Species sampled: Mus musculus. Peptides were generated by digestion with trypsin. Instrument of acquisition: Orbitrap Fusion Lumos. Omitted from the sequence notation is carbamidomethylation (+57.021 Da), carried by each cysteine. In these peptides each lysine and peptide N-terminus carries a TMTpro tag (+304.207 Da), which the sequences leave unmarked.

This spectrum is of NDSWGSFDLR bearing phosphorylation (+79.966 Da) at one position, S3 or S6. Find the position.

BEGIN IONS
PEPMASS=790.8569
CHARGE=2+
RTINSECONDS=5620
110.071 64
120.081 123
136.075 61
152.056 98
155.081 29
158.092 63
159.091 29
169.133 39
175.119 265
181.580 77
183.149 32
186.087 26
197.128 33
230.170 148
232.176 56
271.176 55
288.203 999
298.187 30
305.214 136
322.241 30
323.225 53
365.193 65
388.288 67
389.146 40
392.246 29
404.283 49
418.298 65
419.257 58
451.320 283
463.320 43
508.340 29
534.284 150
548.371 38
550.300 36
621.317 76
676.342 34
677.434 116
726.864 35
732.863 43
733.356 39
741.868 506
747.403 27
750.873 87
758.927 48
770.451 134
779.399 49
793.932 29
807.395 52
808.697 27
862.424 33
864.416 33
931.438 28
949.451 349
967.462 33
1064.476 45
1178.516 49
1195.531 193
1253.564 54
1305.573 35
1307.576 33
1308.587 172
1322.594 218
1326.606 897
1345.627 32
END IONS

Modification at S6 explains b3 at 621.317, b4 at 807.395 and b5 at 864.416; modification at S3 does not. site: S6 | peptide: NDSWGS(ph)FDLR.

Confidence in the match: very strong, 99%
Interpreted peaks: imm F (120.08) | y1-NH3 (158.09) | imm W (159.09) | y1 (175.12) | y2-NH3 (271.18) | y2 (288.20) | tag ion (305.21) | internal-DSW (389.15) | b1 (419.26) | b2 (534.28) | y4 (550.30) | b3 (621.32) | y6-H3PO4 (676.34) | parent-H3PO4++ (741.87) | a4 (779.40) | b4 (807.40) | y7-H3PO4 (862.42) | b5 (864.42) | y8-H3PO4 (949.45) | y9-H3PO4 (1064.48) | b8-H3PO4 (1195.53)